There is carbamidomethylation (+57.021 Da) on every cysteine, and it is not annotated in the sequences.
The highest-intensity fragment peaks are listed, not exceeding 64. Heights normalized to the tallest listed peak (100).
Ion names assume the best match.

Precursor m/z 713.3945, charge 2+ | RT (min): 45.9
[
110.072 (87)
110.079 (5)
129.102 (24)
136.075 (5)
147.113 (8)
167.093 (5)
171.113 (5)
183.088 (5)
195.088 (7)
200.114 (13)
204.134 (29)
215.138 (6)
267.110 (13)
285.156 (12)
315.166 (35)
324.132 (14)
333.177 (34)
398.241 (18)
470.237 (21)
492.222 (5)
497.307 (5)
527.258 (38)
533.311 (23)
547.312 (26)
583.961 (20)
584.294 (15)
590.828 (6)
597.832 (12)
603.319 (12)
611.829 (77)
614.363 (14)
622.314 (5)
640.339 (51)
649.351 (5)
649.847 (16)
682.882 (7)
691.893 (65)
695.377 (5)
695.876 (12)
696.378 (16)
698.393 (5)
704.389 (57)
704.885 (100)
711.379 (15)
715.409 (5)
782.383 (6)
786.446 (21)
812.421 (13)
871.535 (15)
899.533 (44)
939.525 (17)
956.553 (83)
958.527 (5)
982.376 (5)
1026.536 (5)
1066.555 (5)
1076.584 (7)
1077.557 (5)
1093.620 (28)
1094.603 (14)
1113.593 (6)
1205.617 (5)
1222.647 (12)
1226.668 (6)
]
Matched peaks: 147.113 y1 +K, 204.134 y2 +G, 333.177 y3 +E, 470.237 y4 +H, 527.258 y5 +G, 640.339 y6 +L, 711.379 y7 +A, 812.421 y8 +T, 1113.593 y11 +STI, 1226.668 y12 +I, 200.114 b1 +(carb)-R, 614.363 b5, 715.409 b6 +T, 786.446 b7 +A, 899.533 b8 +L, 956.553 b9 +G, 1093.620 b10 +H, 547.312 b10++, 1222.647 b11 +E, 611.829 b11++, 129.102 y1-H2O, 315.166 y3-H2O, 698.393 b6-NH3, 939.525 b9-NH3, 1076.584 b10-NH3, 1205.617 b11-NH3, 603.319 b11-NH3++, 871.535 a8, 704.389 prec-H2O++, 704.885 prec-NH3++, 167.093 internal GH-CO, 171.113 internal LG, 195.088 internal GH, 215.138 internal TI, 267.110 internal HE, 324.132 internal GHE, 110.072 imm. H
Best hit: (carb)-RISTITALGHEGK
Confidence in the match: 99%
Runners-up: none close
Molecular formula: C60H104N20O20
Theoretical neutral mass: 1424.7736 Da
Precursor error: +0.6 ppm
Intensity explained: 76%
Bond coverage: 10 of 12
From protein: Remodeling and spacing factor 1 (RSF1, Q96T23)
Protein positions: 427-439
Organism: Homo sapiens

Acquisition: This one is from Homo sapiens. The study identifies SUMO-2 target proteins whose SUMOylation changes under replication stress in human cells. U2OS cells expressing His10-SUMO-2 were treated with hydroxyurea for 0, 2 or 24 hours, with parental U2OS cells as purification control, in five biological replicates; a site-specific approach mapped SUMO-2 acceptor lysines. Experimental condition: strain: U2OS; treatment: hydroxyurea; time: 2 h; extract: His10-SUMO-2 conjugate purification (denaturing). Peptides were produced with trypsin as the protease. The technique used to fragment the peptides was HCD.